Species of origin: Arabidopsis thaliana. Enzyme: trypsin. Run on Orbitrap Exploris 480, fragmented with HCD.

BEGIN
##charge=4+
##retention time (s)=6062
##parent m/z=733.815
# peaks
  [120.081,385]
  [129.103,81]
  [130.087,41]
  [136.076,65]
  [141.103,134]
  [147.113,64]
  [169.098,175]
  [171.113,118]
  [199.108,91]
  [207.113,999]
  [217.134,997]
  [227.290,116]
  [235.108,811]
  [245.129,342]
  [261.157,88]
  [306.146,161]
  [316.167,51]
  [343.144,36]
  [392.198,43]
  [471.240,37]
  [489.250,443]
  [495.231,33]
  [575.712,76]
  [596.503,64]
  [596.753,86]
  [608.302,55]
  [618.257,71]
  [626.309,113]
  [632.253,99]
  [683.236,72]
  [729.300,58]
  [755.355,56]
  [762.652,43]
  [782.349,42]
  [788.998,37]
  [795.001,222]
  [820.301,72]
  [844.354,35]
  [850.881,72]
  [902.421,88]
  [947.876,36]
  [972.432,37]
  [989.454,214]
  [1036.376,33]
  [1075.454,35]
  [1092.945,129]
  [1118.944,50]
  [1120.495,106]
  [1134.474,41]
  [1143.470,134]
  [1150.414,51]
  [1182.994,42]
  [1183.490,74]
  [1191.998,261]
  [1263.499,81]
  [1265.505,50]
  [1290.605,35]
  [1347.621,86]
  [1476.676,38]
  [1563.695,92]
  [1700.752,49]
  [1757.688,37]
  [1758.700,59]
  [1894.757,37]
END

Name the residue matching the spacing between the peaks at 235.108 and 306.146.
The step is 71.038; alanine (A) has residue mass 71.037 and matches it.

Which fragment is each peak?
120.081 F immonium, 129.103 y1-H2O, 130.087 y1-NH3, 141.103 internal-AP-CO, 147.113 y1, 169.098 internal-AP, 171.113 internal-GL, 199.108 internal-PT, 207.113 a2, 235.108 b2, 245.129 y4(2+), 261.157 y2, 306.146 b3, 316.167 internal-FAP, 343.144 internal-PMN, 392.198 y3, 471.240 y4-H2O, 489.250 y4, 495.231 y8(2+), 626.309 y5, 683.236 internal-PTGC[Methylthio]MF, 755.355 y6, 762.652 y20(3+), 782.349 y14(2+), 795.001 y21(3+), 850.881 y15(2+), 902.421 y7, 972.432 y8-NH3, 989.454 y8, 1092.945 y19(2+), 1120.495 y9, 1134.474 y20-H2O(2+), 1143.470 y20(2+), 1182.994 y21-H2O(2+), 1183.490 y21-NH3(2+), 1191.998 y21(2+), 1290.605 y11, 1347.621 y12, 1476.676 y13, 1563.695 y14, 1700.752 y15

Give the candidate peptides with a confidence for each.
{"SFAPFPTGC[Methylthio]MFHSEGGLMSFEHPMNK": 0.99}

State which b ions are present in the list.
b2 and b3.

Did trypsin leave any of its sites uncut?
The peptide contains none.

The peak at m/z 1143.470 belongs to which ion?
The peak at m/z 1143.470 comes from y20(2+), that is, the last 20 residues (TGCMFHSEGGLMSFEHPMNK), charge 2+.

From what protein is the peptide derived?
Uncharacterized protein AT4g27450 (F27G19.50, Q9SZS0), residues 201 to 226; number of other genes with the same peptide: 1.